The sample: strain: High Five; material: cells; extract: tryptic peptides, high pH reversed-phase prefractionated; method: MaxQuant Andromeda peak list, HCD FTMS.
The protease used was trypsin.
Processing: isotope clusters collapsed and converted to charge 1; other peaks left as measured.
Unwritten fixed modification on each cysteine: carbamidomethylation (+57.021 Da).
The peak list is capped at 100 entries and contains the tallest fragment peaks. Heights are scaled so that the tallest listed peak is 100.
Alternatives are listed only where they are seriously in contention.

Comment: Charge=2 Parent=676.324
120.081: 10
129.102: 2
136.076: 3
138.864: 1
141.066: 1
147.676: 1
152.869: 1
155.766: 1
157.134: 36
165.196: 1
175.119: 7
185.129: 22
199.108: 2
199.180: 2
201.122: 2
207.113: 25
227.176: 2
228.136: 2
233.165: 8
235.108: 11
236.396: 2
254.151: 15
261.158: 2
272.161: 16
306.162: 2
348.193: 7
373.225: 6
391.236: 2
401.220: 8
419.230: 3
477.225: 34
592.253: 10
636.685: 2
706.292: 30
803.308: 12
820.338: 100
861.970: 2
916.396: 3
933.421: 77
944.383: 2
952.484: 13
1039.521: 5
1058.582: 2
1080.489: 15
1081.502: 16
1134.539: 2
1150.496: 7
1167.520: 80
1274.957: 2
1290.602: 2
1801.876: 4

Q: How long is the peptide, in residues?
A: A total of 12 residues.

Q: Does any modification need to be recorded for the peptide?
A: No, there is none to report.

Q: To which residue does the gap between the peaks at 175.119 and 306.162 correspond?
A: The peaks are 131.043 apart, matching methionine (M) with residue mass 131.040.

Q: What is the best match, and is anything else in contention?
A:
  ALSFLNNDGNMR 0.99

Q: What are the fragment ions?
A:
* 175.119 = y1
* 306.162 = y2
* 477.225 = y4
* 592.253 = y5
* 706.292 = y6
* 820.338 = y7
* 933.421 = y8
* 1080.489 = y9
* 1167.520 = y10
* 185.129 = b2
* 272.161 = b3
* 419.230 = b4
* 803.308 = y7-NH3
* 916.396 = y8-NH3
* 1150.496 = y10-NH3
* 254.151 = b3-H2O
* 401.220 = b4-H2O
* 157.134 = a2
* 391.236 = a4
* 201.122 = int LS
* 207.113 = int SF-CO
* 228.136 = int LN
* 233.165 = int FL-CO
* 235.108 = int SF
* 261.158 = int FL
* 348.193 = int LSF
* 120.081 = imm(F)

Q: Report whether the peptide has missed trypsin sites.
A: No site was missed.

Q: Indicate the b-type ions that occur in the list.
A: b2, b3 and b4.

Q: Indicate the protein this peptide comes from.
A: N-terminal kinase-like protein (LOC118275286, A0A2H1W7J0, Spodoptera frugiperda), residues 128 to 139; number of other genes with the same peptide: 1.

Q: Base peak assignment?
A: At m/z 820.338 the ion is y7, which denotes the last 7 residues (NNDGNMR), charge 1+.